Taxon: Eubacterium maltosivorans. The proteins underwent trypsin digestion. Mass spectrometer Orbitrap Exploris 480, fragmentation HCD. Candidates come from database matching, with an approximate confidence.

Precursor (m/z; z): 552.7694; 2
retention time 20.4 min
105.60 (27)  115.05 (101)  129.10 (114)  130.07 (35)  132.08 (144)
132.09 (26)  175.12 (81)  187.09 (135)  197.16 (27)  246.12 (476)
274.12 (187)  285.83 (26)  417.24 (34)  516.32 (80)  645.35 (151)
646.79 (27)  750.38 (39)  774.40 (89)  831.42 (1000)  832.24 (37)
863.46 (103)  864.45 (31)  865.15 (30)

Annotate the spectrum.
175.12 y1 | 246.12 a2 | 274.12 b2 | 417.24 y3 | 516.32 y4 | 645.35 y5 | 774.40 y6 | 831.42 y7

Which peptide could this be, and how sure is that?
SWGEEVIER
Assignment confidence: 99%
Not ruled out: n/a

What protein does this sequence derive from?
Branched-chain-amino-acid aminotransferase (CPZ25_012335, A0A4P9C935), residues 268 to 276.

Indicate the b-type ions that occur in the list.
b2.